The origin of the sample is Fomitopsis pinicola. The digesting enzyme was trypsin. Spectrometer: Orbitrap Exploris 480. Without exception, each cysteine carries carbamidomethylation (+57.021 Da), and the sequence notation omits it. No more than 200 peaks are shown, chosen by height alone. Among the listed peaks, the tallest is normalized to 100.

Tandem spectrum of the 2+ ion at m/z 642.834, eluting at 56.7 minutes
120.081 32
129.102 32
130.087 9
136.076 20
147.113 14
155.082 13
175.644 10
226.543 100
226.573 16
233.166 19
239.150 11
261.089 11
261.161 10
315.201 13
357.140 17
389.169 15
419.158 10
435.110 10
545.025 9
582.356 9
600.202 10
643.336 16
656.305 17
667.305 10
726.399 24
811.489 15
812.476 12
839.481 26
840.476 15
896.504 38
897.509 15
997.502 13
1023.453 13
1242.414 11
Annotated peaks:
m/z 389.17: y4
m/z 726.40: b6
m/z 839.48: b7
m/z 896.50: b8
m/z 239.15: b2-NH3
m/z 811.49: a7
m/z 357.14: internal GPSD
m/z 897.51: b8 13C
Peptide: VRPELMLGPSDA
Conf.: probable
Formula: C55H93N15O18S
Monoisotopic mass: 1283.6544 Da
Bonds covered: 3 of 11
Measured neutral mass: 1283.653 Da